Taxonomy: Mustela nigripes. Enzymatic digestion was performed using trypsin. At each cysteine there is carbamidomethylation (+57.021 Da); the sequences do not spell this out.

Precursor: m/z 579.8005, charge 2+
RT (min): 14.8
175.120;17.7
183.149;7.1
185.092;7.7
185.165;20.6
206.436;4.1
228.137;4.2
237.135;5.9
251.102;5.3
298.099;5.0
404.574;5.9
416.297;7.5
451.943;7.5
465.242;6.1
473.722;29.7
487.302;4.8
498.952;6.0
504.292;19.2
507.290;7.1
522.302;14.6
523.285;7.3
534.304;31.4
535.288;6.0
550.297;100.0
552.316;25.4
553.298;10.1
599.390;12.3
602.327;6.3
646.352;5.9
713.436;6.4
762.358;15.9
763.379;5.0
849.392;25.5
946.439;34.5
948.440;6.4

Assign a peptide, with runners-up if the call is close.
VLPSCDLAQR - confident, 99%

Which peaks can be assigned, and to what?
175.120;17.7 y1
183.149;7.1 ?
185.092;7.7 ?
185.165;20.6 a2
206.436;4.1 ?
228.137;4.2 ?
237.135;5.9 ?
251.102;5.3 ?
298.099;5.0 ?
404.574;5.9 ?
416.297;7.5 ?
451.943;7.5 ?
465.242;6.1 ?
473.722;29.7 y8²⁺
487.302;4.8 y4
498.952;6.0 ?
504.292;19.2 ?
507.290;7.1 ?
522.302;14.6 ?
523.285;7.3 ?
534.304;31.4 ?
535.288;6.0 ?
550.297;100.0 ?
552.316;25.4 ?
553.298;10.1 ?
599.390;12.3 ?
602.327;6.3 y5
646.352;5.9 ?
713.436;6.4 ?
762.358;15.9 y6
763.379;5.0 ?
849.392;25.5 y7
946.439;34.5 y8
948.440;6.4 ?